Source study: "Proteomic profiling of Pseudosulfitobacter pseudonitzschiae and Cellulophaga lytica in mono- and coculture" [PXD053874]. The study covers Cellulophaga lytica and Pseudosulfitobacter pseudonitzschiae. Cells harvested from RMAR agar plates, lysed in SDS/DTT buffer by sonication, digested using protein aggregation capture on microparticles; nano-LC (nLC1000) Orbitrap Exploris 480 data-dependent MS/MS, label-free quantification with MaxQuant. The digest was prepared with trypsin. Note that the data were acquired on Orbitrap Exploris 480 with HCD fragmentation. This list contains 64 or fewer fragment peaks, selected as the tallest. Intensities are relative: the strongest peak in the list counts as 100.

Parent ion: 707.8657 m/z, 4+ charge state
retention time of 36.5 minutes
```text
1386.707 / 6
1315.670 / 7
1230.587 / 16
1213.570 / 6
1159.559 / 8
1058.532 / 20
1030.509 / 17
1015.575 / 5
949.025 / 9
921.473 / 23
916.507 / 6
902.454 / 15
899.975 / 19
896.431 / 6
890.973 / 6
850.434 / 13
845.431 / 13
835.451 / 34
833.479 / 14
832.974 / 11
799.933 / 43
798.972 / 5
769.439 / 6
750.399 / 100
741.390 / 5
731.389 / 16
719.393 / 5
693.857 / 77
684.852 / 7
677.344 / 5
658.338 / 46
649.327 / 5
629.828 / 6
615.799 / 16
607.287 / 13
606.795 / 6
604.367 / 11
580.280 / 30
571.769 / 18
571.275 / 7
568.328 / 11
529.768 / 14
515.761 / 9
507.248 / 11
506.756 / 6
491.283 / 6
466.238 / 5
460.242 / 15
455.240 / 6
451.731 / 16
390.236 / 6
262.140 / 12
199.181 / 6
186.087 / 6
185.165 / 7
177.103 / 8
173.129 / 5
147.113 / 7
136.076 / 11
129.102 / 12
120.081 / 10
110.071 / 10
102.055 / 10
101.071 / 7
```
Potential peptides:
1. GFLHLYNGQEAVLAGSLHAMDLTKDK (99%)
Mods: none
Elemental formula: C126H198N34O38S
Calculated monoisotopic mass: 2827.4327 Da
Matched intensity: 88%
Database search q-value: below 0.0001
Protein match: Pyruvate dehydrogenase E1 component subunit alpha (pdhA, F0REB7)
Position in protein: 37-62
Species: Cellulophaga lytica
Measured neutral mass: 2827.434 Da
Order taken from the database: G1-H4, S16-L17
Labelled peaks:
750.399  y14^2+
693.857  y13^2+
658.338  y12^2+
799.933  y15^2+
835.451  y16^2+
580.280  b10^2+
921.473  y8
1058.532  y9
899.975  y17^2+
571.769  b10-NH3^2+
1030.509  b9
1230.587  b11
731.389  b6
615.799  b11^2+
451.731  b8^2+
902.454  b8
529.768  y9^2+
845.431  b7
850.434  y7
607.287  b11-NH3^2+
129.102  y1-H2O
262.140  y2
604.367  y5
568.328  b5
507.248  b9-NH3^2+
136.076  imm Y
120.081  imm F
110.071  imm H
102.055  imm E
515.761  b9^2+
1159.559  b10
177.103  a2
1315.670  y12
684.852  y13-H2O^2+
571.275  b10-H2O^2+
147.113  y1
101.071  imm Q
506.756  b9-H2O^2+
455.240  b4
390.236  y3
186.087  GQ internal
890.973  y17-H2O^2+
606.795  b11-H2O^2+
1386.707  y13
1213.570  b11-NH3
491.283  y4
629.828  y11^2+
719.393  y6
741.390  y14-H2O^2+
649.327  y12-H2O^2+